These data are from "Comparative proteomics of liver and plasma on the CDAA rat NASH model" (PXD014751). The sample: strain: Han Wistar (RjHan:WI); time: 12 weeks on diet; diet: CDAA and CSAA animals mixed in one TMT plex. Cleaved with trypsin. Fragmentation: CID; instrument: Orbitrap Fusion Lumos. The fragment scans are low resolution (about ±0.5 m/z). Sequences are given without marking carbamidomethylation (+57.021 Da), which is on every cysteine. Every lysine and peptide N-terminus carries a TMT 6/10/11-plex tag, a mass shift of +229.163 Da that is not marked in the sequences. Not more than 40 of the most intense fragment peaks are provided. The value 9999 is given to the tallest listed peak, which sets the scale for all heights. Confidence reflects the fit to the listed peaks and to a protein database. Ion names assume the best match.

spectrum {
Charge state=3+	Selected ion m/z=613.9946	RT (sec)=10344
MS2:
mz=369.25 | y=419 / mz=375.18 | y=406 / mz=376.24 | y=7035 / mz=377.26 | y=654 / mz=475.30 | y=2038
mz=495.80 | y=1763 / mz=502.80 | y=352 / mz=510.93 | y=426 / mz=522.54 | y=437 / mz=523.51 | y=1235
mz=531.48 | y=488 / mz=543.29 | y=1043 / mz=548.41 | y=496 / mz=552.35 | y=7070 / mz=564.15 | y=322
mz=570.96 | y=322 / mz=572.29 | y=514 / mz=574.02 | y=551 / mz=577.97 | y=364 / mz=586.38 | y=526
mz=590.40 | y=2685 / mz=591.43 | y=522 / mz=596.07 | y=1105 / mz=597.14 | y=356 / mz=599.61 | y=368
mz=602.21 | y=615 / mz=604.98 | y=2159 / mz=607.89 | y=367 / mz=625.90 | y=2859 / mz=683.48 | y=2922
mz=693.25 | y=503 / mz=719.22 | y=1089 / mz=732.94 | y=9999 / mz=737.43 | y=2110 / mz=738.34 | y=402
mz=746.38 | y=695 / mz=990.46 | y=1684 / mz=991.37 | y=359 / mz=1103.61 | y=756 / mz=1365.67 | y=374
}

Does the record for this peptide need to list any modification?
No, there is none to report.

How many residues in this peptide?
A total of 13 residues.

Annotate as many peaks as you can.
376.24 -> y1 +K, 475.30 -> y2 +V, 590.40 -> y3 +D, 737.43 -> y4 +F, 369.25 -> y4 2+, 746.38 -> b6, 990.46 -> b8 +DE, 495.80 -> b8 2+, 1103.61 -> b9 +L, 552.35 -> b9 2+, 625.90 -> b10 2+ +F, 1365.67 -> b11 +D, 683.48 -> b11 2+, 732.94 -> b12 2+ +V, 572.29 -> y3-H2O, 543.29 -> b9-H2O 2+, 377.26 -> y1 isotope, 591.43 -> y3 isotope, 738.34 -> y4 isotope, 991.37 -> b8 isotope

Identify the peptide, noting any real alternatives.
GSSGEVDELFDVK, probability 99%